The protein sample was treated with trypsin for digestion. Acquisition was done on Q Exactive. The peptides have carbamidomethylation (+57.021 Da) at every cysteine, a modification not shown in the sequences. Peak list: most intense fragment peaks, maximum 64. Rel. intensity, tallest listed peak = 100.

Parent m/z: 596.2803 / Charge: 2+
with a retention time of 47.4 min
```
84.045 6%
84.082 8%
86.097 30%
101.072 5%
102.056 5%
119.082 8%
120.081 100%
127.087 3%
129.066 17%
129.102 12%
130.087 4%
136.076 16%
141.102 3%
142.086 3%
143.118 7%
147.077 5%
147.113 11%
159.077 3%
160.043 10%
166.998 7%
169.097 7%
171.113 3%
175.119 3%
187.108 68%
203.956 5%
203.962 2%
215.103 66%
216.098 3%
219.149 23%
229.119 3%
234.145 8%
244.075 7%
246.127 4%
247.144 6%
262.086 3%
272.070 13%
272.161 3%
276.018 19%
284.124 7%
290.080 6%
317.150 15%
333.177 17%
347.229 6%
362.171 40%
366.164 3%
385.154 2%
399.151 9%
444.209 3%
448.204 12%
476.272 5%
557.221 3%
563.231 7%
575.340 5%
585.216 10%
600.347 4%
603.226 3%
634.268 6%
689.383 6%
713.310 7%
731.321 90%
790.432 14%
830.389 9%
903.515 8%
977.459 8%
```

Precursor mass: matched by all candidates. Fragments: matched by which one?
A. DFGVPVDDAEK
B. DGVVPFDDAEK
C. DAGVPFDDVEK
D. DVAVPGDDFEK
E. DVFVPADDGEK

Pick E, DVFVPADDGEK.

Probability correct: 99%
Peak assignments:
| m/z | ion |
|---|---|
| 120.081 | Imm-F |
| 731.321 | y7 |
| 187.108 | a2 |
| 215.103 | b2 |
| 362.171 | b3 |
| 219.149 | int(VF-28) |
| 333.177 | y3 |
| 129.102 | y1-18 |
| 448.204 | y4 |
| 147.113 | y1 |
| 585.216 | int(PADDGE) |
| 830.389 | y8 |
| 399.151 | int(PADD) |
| 977.459 | y9 |
| 84.082 | Imm-K-17 |
| 284.124 | int(PAD) |
| 713.310 | y7-18 |
| 563.231 | y5 |
| 169.097 | int(PA) |
| 247.144 | int(VF) |
| 84.045 | Imm-E-18 |
| 634.268 | y6 |
| 102.056 | Imm-E |
| 130.087 | y1-17 |
| 141.102 | int(PA-28) |
| 366.164 | y7(2+) |